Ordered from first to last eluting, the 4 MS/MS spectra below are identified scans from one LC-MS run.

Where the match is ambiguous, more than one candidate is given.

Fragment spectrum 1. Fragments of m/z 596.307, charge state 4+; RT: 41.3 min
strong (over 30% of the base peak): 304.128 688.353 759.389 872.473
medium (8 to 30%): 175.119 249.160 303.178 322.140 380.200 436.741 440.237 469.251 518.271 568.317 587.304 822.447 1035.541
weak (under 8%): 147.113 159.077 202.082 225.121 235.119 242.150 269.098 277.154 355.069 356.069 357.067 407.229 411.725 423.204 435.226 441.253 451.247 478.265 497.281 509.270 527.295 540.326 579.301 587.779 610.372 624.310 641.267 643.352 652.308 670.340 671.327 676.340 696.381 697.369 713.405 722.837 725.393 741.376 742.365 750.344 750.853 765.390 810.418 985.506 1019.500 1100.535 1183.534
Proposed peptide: (+42.01)-ETYVRWSPKGTYLATFHQR
Est. probability: 90%
Interpreted peaks: y1 175.12 | y2 303.18 | y3 440.24 | y4 587.30 | y5 688.35 | y6 759.39 | y6 2+ 380.20 | y7 872.47 | y7 2+ 436.74 | y8 1035.54 | y8 2+ 518.27 | y5-H2O 670.34 | y5-NH3 671.33 | y6-H2O 741.38 | y6-NH3 742.37 | y8-H2O 2+ 509.27 | internal GT 159.08 | internal YL-CO 249.16 | internal YL 277.15 | internal GTY-H2O 304.13 | internal GTY 322.14 | internal GTYL 435.23

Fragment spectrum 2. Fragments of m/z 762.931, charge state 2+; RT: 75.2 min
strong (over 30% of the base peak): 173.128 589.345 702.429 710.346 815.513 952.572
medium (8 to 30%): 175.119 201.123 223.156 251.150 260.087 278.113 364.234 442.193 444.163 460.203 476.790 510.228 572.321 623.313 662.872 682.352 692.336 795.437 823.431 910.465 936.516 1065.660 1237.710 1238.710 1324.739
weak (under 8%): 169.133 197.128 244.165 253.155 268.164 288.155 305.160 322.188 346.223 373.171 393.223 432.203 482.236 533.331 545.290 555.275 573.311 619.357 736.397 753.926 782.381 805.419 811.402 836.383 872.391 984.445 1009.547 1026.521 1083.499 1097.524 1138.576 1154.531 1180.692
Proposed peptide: SISGDLHILPVAFR
Est. probability: 99%
Interpreted peaks: y1 175.12 | y2 322.19 | y3 393.22 | y5 589.35 | y6 702.43 | y7 815.51 | y8 952.57 | y8 2+ 476.79 | y9 1065.66 | y9 2+ 533.33 | y10 1180.69 | y11 1237.71 | y11 2+ 619.36 | y12 1324.74 | y12 2+ 662.87 | b2 201.12 | b3 288.16 | b5 460.20 | b7 710.35 | b8 823.43 | b9 936.52 | y2-NH3 305.16 | y5-NH3 572.32 | b5-H2O 442.19 | b6-H2O 555.28 | b7-H2O 692.34 | b8-H2O 805.42 | a2 173.13 | a7 682.35 | a8 795.44 | parent-H2O 2+ 753.93 | internal PV-CO 169.13 | internal PV 197.13 | internal LH-CO 223.16 | internal LH 251.15 | internal SGD 260.09 | internal PVA 268.16 | internal LHI 364.23 | internal ISGD 373.17 | y11 iso1 1238.71

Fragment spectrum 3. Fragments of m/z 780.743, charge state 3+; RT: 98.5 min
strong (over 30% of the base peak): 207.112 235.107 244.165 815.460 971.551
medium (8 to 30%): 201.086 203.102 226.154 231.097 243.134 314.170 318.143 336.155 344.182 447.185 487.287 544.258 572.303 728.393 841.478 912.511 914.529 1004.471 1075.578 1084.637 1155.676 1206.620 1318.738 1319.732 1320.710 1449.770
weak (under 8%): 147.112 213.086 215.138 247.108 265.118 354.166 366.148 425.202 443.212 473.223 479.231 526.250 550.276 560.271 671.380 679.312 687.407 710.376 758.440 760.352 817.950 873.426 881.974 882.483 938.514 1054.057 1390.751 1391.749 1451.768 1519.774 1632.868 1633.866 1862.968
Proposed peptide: AYTELEAIMYALGVGASIKDPK
Est. probability: 99%
Interpreted peaks: y1 147.11 | y2 244.17 | y4 487.29 | y6 687.41 | y7 758.44 | y8 815.46 | y9 914.53 | y10 971.55 | y11 1084.64 | y12 1155.68 | y13 1318.74 | y14 1449.77 | y17 2+ 881.97 | y18 2+ 938.51 | b2 235.11 | b3 336.16 | y2-H2O 226.15 | b3-H2O 318.14 | b4-H2O 447.19 | b5-H2O 560.27 | b7-H2O 760.35 | b8-H2O 873.43 | b9-H2O 1004.47 | a2 207.11 | internal EA 201.09 | internal TE-CO 203.10 | internal DP 213.09 | internal EL-CO 215.14 | internal TE 231.10 | internal EL 243.13 | internal YT-H2O 247.11 | internal YT 265.12 | internal LEA 314.17 | internal TEL 344.18 | internal MYA 366.15 | internal ELEA 443.21 | internal TELE 473.22 | internal AIMY 479.23 | y17 2+ iso1 882.48 | y13 iso1 1319.73

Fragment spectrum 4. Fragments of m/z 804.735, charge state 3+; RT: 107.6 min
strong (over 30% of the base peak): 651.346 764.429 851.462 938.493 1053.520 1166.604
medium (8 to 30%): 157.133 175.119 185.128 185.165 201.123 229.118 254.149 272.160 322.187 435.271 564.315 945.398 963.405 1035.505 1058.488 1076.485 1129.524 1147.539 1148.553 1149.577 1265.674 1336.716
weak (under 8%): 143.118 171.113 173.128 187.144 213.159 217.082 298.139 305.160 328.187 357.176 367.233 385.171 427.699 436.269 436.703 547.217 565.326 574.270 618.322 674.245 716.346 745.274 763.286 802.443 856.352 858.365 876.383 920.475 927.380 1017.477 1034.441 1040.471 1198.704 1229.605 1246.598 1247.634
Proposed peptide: LASLSEDC(+57.02)SLAVLDSSLSELFR
Est. probability: 99%
Interpreted peaks: y1 175.12 | y2 322.19 | y3 435.27 | y4 564.32 | y5 651.35 | y6 764.43 | y7 851.46 | y8 938.49 | y9 1053.52 | y10 1166.60 | y11 1265.67 | y12 1336.72 | b2 185.13 | b3 272.16 | b7 716.35 | b8 876.38 | b9 963.41 | b10 1076.49 | b11 1147.54 | b12 1246.60 | y2-NH3 305.16 | y8-H2O 920.48 | y9-H2O 1035.51 | y10-NH3 1149.58 | b3-H2O 254.15 | b4-H2O 367.23 | b8-H2O 858.37 | b9-H2O 945.40 | b10-H2O 1058.49 | b11-H2O 1129.52 | a2 157.13 | internal AV-CO 143.12 | internal AV 171.11 | internal SL-CO 173.13 | internal VL-CO 185.17 | internal SL 201.12 | internal VL 213.16 | internal SE 217.08 | internal LD 229.12 | internal VLD 328.19

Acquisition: This sample is of Homo sapiens origin. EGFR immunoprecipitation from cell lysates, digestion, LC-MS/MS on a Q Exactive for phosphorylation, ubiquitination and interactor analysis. Conditions of this sample: material: cells; genotype: wild type EGFR; extract: EGFR immunoprecipitate; method: AP-MS, Q Exactive. Fragmented by HCD.